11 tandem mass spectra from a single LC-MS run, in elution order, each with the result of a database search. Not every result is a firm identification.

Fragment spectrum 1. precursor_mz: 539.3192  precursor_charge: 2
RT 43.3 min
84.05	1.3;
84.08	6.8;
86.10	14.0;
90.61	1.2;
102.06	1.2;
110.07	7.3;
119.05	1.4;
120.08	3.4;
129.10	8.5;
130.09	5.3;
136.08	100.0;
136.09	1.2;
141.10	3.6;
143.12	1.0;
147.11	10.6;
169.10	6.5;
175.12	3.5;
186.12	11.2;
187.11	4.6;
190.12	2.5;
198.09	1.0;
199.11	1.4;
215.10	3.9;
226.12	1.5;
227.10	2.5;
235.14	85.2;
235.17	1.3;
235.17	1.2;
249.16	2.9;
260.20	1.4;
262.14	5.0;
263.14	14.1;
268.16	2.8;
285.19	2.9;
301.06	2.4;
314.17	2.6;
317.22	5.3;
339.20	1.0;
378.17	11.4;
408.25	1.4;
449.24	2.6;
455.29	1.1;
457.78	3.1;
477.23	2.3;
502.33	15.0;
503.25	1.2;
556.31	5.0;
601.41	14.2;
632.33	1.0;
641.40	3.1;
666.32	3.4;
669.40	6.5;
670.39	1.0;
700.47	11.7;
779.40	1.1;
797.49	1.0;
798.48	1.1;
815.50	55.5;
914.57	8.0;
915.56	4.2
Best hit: YVDVVK(+57.02)GLK
Probability: 0.90
PTMs: carbamidomethylation on K6; Precursor error: +0.8 ppm; Order not fixed by the main ion series: none
Ions assigned: 147.11 y1; 260.20 y2; 317.22 y3; 502.33 y4; 601.41 y5; 700.47 y6; 815.50 y7; 408.25 y7++; 914.57 y8; 457.78 y8++; 263.14 b2; 378.17 b3; 477.23 b4; 129.10 y1-H2O; 130.09 y1-NH3; 797.49 y7-H2O; 798.48 y7-NH3; 235.14 a2; 449.24 a4; 187.11 internal-VD-CO; 215.10 internal-VD; 285.19 internal-VK(+57.02); 314.17 internal-VDV; 84.08 imm(K-NH3); 86.10 imm(L/I); 136.08 imm(Y)

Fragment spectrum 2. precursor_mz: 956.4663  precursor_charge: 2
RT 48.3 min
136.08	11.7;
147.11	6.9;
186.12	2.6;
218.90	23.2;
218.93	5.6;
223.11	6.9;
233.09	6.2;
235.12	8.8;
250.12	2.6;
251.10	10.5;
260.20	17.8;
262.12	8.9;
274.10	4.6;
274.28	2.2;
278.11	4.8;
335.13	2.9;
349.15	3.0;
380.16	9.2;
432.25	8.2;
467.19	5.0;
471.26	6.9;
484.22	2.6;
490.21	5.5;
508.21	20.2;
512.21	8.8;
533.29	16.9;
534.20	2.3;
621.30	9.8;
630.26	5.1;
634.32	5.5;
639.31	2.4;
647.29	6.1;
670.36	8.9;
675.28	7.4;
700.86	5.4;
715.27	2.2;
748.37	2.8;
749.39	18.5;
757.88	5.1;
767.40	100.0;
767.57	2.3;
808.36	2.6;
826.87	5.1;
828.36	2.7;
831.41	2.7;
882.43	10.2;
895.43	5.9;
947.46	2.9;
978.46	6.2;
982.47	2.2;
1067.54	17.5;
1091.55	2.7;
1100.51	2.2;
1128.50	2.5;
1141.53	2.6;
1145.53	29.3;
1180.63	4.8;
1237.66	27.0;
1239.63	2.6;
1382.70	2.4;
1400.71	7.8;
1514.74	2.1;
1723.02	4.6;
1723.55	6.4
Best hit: YSFNYGIK(+57.02)DPHTGDIK
Probability: 0.90
PTMs: carbamidomethylation on K8; Precursor error: +0.9 ppm; Order not fixed by the main ion series: Y1-S2, G13-D14
Ions assigned: 147.11 y1; 260.20 y2; 432.25 y4; 533.29 y5; 670.36 y6; 767.40 y7; 882.43 y8; 1067.54 y9; 1180.63 y10; 1237.66 y11; 1400.71 y12; 700.86 y12++; 1514.74 y13; 757.88 y13++; 831.41 y14++; 251.10 b2; 512.21 b4; 675.28 b5; 1145.53 b9; 826.87 b14++; 749.39 y7-H2O; 1382.70 y12-H2O; 233.09 b2-H2O; 380.16 b3-H2O; 715.27 b6-NH3; 828.36 b7-NH3; 1128.50 b9-NH3; 223.11 a2; 484.22 a4; 947.46 parent-H2O++; 235.12 internal-PH; 250.12 internal-NY-CO; 262.12 internal-FN; 274.10 internal-TGD; 278.11 internal-NY; 335.13 internal-NYG; 349.15 internal-SFN; 471.26 internal-GIK(+57.02)D; 508.21 internal-PHTGD; 621.30 internal-PHTGDI; 136.08 imm(Y)

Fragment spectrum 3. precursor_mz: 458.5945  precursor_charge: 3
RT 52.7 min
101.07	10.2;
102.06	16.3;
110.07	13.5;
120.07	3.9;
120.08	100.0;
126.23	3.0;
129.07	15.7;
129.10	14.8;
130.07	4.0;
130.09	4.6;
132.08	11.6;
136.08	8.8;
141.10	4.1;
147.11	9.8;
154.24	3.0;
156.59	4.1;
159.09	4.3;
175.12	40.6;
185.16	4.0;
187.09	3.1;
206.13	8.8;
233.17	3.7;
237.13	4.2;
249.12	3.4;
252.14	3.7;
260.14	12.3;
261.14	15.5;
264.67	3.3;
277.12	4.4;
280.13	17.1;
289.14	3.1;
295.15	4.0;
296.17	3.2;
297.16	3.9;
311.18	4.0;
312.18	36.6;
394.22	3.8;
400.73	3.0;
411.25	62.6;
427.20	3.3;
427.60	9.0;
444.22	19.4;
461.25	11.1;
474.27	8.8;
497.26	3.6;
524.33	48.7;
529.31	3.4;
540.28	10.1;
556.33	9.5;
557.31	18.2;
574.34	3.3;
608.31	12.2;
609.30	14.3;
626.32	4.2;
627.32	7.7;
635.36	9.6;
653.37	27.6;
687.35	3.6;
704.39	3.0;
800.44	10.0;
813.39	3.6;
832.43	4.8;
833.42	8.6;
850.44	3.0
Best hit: QK(+57.02)FLFEIVHR
Probability: 0.75
Ions assigned: 175.12 y1; 312.18 y2; 156.59 y2++; 411.25 y3; 206.13 y3++; 524.33 y4; 653.37 y5; 800.44 y6; 400.73 y6++; 461.25 b3; 574.34 b4; 850.44 b6; 295.15 y2-NH3; 394.22 y3-NH3; 635.36 y5-H2O; 296.17 b2-H2O; 297.16 b2-NH3; 444.22 b3-NH3; 556.33 b4-H2O; 557.31 b4-NH3; 833.42 b6-NH3; 101.07 a1; 237.13 internal-VH; 249.12 internal-FE-CO; 277.12 internal-FE; 102.06 imm(E); 110.07 imm(H); 120.08 imm(F)

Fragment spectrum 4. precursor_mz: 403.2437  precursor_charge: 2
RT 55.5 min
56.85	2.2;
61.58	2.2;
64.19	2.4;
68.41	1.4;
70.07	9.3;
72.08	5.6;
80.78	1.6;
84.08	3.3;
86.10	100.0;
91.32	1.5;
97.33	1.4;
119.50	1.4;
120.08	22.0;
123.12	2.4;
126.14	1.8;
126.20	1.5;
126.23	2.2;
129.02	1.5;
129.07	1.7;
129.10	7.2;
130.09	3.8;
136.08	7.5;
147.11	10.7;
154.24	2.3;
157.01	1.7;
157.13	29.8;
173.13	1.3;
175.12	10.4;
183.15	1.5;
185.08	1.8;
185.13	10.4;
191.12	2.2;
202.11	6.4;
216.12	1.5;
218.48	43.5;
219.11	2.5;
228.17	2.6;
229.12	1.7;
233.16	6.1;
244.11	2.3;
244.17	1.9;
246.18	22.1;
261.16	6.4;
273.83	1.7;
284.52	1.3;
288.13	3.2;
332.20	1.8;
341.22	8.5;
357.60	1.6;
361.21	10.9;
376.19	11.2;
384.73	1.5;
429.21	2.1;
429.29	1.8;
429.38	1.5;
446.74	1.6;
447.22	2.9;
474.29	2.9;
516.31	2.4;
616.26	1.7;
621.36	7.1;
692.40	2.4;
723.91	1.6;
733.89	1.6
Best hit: LAFLDVK
Probability: 0.99
PTMs: none; Precursor error: -2.1 ppm; Order not fixed by the main ion series: none
Ions assigned: 147.11 y1; 246.18 y2; 361.21 y3; 474.29 y4; 621.36 y5; 692.40 y6; 185.13 b2; 332.20 b3; 129.10 y1-H2O; 130.09 y1-NH3; 228.17 y2-H2O; 157.13 a2; 191.12 internal-AF-CO; 219.11 internal-AF; 229.12 internal-LD; 233.16 internal-FL-CO; 261.16 internal-FL; 376.19 internal-FLD; 447.22 internal-AFLD; 72.08 imm(V); 84.08 imm(K-NH3); 86.10 imm(L/I); 120.08 imm(F)

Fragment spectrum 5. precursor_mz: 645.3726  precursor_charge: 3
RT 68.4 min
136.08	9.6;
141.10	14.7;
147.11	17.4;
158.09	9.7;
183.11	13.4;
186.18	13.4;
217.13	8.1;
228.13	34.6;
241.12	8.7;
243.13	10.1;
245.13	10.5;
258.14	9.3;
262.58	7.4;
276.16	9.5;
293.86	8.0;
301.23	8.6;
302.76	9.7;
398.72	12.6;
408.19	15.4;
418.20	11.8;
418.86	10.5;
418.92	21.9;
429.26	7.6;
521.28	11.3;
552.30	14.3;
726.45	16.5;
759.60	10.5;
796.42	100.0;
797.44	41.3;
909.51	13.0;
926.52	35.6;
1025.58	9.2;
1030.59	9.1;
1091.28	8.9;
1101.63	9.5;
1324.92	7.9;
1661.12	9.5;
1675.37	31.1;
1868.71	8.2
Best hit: K(+57.02)LVTLNAEVIPFYLEK
Probability: 0.35
Alternative assignments: (+57.02)-KLVTLNAEVIPFYLEK [0.05]
The peaks do not settle the modification site.
Ions assigned (top candidate): 147.11 y1; 276.16 y2; 552.30 y4; 796.42 y6; 398.72 y6++; 909.51 y7; 726.45 b6; 926.52 b8; 1025.58 b9; 258.14 y2-H2O; 141.10 b2-H2O++; 217.13 internal-PF-CO; 228.13 internal-LN; 243.13 internal-LE; 245.13 internal-PF; 408.19 internal-PFY; 521.28 internal-IPFY; 136.08 imm(Y)

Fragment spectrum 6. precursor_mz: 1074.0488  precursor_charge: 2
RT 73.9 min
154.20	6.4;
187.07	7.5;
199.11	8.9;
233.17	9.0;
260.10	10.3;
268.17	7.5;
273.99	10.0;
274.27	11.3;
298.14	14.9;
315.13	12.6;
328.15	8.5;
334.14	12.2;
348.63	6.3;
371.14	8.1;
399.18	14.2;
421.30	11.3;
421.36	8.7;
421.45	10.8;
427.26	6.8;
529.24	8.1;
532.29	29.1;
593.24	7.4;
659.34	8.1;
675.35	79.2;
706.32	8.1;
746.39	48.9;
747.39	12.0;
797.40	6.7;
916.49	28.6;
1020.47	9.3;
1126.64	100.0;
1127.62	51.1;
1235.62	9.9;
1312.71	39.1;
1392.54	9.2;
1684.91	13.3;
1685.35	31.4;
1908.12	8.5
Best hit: IFGEQMQWPLGIAPTAMQK as its M+1 isotope
Probability: 0.90
PTMs: none; Order not fixed by the main ion series: I1-M6, P9-L10, G11-I12, P14-K19
Ions assigned: 675.35 y6; 746.39 y7; 916.49 y9; 1126.64 y11; 1312.71 y12; 706.32 b6; 1020.47 b8; 233.17 a2; 187.07 internal-GE; 199.11 internal-PT; 260.10 internal-QM; 268.17 internal-PLG; 315.13 internal-GEQ; 334.14 internal-FGE

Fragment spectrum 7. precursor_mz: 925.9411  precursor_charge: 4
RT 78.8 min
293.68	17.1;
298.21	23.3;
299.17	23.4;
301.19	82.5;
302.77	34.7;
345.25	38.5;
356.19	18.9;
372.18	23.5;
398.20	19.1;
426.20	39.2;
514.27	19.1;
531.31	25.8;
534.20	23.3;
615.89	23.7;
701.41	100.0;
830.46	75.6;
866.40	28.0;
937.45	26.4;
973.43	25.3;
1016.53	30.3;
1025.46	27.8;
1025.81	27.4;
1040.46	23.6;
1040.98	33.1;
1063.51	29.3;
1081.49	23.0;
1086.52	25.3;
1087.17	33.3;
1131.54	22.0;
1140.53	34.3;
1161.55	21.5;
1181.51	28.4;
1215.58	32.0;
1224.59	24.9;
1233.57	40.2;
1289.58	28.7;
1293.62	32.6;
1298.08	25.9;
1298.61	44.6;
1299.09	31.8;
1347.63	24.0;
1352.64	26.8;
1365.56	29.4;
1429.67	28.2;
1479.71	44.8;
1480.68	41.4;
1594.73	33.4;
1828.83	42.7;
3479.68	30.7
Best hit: ASGLNALDTYVEWSLHNPHDGEYNWEGIADVVK as its M+1 isotope
Probability: 0.98
PTMs: none; Order not fixed by the main ion series: A1-N5, L7-Y10, S14-L15, H16-N17, G21-N24, G27-I28, A29-D30, V31-K33
Ions assigned: 345.25 y3; 531.31 y5; 701.41 y7; 830.46 y8; 1016.53 y9; 1479.71 y13; 1594.73 y14; 866.40 y15++; 1828.83 y16; 1040.46 y18++; 1140.53 y20++; 1233.57 y21++; 1298.08 y22++; 1347.63 y23++; 1086.52 y28+++; 514.27 b6; 1131.54 y20-H2O++; 1224.59 y21-H2O++; 1289.58 y22-NH3++; 426.20 b5-NH3; 299.17 internal-LNA; 356.19 internal-GLNA; 372.18 internal-SGLN

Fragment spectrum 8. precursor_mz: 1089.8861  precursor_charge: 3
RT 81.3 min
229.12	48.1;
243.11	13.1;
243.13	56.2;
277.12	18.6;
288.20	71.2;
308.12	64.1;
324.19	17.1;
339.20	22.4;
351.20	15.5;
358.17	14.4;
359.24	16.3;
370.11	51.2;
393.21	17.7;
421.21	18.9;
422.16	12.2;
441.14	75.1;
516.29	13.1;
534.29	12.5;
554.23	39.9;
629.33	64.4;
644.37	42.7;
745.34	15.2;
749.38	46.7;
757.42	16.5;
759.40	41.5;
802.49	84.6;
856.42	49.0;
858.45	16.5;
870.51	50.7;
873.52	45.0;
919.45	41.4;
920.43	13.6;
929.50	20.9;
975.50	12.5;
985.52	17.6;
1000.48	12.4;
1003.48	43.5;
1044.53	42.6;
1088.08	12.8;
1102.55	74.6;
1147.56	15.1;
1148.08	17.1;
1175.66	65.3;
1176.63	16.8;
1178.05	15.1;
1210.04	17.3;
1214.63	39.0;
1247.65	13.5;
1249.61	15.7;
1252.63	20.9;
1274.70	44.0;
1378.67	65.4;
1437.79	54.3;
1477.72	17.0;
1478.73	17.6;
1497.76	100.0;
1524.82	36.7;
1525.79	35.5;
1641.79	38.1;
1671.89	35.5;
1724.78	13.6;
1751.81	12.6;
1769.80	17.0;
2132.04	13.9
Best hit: ELVEEYTLDPESHFFGVVSSQAPLQLFGK as its M+1 isotope
Probability: 0.90
PTMs: none; Order not fixed by the main ion series: E1-L2, V3-Y6, T7-D9, P10-V17, S19-Q21, P23-L26, F27-K29
Ions assigned: 351.20 y3; 802.49 y7; 873.52 y8; 1175.66 y11; 1274.70 y12; 1088.08 y20++; 1252.63 y23++; 243.13 b2; 324.19 b3-H2O; 745.34 b6-H2O

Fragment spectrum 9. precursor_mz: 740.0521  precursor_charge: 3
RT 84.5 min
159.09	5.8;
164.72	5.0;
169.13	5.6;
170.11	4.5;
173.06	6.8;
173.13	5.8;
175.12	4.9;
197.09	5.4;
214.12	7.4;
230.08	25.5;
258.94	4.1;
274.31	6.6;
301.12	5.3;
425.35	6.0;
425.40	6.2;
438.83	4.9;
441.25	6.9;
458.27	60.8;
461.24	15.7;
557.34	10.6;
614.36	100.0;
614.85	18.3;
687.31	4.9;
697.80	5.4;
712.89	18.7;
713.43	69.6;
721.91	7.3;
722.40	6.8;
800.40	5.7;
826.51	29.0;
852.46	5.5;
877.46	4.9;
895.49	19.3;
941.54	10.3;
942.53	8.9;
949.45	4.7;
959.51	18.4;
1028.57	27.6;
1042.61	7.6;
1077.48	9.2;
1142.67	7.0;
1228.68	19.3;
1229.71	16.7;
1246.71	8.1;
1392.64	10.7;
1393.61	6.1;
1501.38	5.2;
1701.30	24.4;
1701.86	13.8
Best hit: unidentified

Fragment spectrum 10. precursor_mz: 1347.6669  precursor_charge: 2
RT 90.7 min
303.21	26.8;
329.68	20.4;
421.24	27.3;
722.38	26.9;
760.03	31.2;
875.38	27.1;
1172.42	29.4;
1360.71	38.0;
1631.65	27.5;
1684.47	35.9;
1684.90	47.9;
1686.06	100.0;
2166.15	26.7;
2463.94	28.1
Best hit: ESGVEMELIESQPLLEWLANNYK as its M+2 isotope
Probability: 0.60
Ions assigned: 722.38 y6; 1360.71 y11; 875.38 b8

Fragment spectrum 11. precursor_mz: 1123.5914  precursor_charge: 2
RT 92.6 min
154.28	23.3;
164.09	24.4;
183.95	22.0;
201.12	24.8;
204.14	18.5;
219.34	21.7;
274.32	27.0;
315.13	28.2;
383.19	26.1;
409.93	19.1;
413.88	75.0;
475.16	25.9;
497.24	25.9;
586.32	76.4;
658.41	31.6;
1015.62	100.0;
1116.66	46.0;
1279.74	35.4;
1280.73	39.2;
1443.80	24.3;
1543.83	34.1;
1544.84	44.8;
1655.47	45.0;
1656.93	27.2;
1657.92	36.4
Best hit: AGADC(+57.02)IITYYTPFLLDIIGK as its M+2 isotope
Probability: 0.90
PTMs: carbamidomethylation on C5; Order not fixed by the main ion series: A1-D4, T8-Y9, P12-L14, L15-I18, G19-K20
Ions assigned: 204.14 y2; 658.41 y6; 1015.62 y9; 1116.66 y10; 1279.74 y11; 1543.83 y13; 1656.93 y14; 315.13 b4; 475.16 b5; 586.32 internal-PFLLD; 1544.84 y13 iso1; 1657.92 y14 iso1

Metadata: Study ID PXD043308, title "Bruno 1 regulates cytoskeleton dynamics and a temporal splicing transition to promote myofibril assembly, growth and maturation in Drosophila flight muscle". The sample is from Drosophila melanogaster. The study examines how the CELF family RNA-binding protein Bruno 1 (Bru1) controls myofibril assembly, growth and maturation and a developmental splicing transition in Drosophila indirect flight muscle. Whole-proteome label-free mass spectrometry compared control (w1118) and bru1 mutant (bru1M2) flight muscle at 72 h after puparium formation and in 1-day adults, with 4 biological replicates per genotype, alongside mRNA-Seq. Sample details: material: flight muscle. Digest: trypsin. How were the spectra acquired? On Q Exactive HF, using HCD.